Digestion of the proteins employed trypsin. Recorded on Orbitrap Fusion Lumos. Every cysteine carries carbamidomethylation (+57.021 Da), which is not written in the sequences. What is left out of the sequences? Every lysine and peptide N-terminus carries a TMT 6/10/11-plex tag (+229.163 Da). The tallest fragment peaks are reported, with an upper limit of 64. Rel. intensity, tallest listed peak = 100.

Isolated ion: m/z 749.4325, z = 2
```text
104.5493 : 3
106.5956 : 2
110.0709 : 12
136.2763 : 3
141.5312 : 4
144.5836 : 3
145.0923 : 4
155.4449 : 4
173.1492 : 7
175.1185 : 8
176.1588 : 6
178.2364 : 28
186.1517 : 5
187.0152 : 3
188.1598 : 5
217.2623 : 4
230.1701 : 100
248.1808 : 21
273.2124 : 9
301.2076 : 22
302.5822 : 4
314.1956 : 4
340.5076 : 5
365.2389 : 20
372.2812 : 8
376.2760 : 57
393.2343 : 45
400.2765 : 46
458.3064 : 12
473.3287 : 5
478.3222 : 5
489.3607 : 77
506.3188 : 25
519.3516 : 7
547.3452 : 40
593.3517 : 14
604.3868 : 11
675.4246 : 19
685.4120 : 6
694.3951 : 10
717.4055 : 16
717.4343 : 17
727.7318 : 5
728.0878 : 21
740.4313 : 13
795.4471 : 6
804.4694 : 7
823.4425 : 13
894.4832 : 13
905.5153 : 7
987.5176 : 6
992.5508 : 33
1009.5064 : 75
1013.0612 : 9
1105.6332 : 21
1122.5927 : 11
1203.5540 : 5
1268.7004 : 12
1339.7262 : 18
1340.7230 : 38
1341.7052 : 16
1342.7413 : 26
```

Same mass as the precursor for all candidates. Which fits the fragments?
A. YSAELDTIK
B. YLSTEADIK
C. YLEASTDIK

B
How many b and y ions match? 6 for A, 16 for B and 10 for C.

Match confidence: 0.99
Interpreted peaks: 230.1701 [whole tag]; 365.2389 [a1]; 376.2760 [y1]; 393.2343 [b1]; 478.3222 [a2]; 489.3607 [y2]; 506.3188 [b2]; 593.3517 [b3]; 604.3868 [y3]; 675.4246 [y4]; 694.3951 [b4]; 740.4313 [parent-H2O++]; 795.4471 [a5]; 804.4694 [y5]; 823.4425 [b5]; 894.4832 [b6]; 905.5153 [y6]; 992.5508 [y7]; 1009.5064 [b7]; 1105.6332 [y8]; 1122.5927 [b8]